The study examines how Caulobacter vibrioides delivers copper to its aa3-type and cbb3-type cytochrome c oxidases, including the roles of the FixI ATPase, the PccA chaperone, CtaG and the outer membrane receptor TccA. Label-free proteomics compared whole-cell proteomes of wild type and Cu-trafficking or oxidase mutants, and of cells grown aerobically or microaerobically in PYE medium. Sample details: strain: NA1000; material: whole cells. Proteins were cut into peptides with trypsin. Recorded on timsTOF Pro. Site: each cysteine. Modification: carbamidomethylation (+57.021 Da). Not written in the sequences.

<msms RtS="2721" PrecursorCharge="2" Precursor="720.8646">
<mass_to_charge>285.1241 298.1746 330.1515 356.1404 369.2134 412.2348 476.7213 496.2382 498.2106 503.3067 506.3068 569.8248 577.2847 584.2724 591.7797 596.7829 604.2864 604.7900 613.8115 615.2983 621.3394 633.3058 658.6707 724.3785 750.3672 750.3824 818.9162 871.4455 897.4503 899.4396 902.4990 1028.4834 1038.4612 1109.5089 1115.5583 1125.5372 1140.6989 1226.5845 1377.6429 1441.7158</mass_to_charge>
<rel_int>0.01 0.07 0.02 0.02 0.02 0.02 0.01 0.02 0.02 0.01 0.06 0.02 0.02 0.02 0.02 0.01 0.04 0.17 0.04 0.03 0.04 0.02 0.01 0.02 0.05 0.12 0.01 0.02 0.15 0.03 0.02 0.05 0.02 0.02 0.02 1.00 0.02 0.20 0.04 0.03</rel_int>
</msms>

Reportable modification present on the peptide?
No.

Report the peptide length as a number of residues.
Residues: 12.

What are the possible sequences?
1. LTTPMFEDLFAR (confidence 99%)

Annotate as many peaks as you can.
1125.54 -> y9+ | 1226.58 -> y10+ | 604.79 -> y10-H2O++ | 897.45 -> y7+ | 750.38 -> y6+ | 298.17 -> b3-H2O+ | 506.31 -> y4+ | 1028.48 -> y8+ | 621.34 -> y5+